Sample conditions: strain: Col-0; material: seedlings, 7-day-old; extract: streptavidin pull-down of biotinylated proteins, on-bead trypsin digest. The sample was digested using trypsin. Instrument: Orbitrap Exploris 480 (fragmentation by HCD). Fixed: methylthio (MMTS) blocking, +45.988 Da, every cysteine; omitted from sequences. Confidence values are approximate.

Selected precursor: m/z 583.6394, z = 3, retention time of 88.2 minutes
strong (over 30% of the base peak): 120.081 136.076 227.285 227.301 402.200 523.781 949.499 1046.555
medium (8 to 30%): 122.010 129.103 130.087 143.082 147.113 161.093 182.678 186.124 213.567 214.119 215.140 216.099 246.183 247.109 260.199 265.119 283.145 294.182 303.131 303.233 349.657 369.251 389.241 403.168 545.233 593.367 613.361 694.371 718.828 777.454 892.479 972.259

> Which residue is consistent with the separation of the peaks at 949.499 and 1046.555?
Spacing 97.056 -> proline (P), residue mass 97.053.

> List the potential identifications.
STNVITSPGDFQLELK (confidence 99%)

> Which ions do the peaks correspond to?
120.081,Imm-F
129.103,y_1-H2O
130.087,y_1-NH3
147.113,y_1
161.093,a_2
186.124,NV-CO internal
214.119,NV internal
215.140,IT internal
216.099,TN internal
260.199,y_2
303.131,b_3
389.241,y_3
402.200,b_4
523.781,y_9²⁺
545.233,PGDFQ internal
613.361,y_5-NH3
777.454,y_6
892.479,y_7
949.499,y_8
1046.555,y_9

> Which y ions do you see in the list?
y1, y2, y3, y6, y7, y8 and y9.

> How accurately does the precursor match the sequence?
Calculated m/z: 583.6404; error: -1.6 ppm.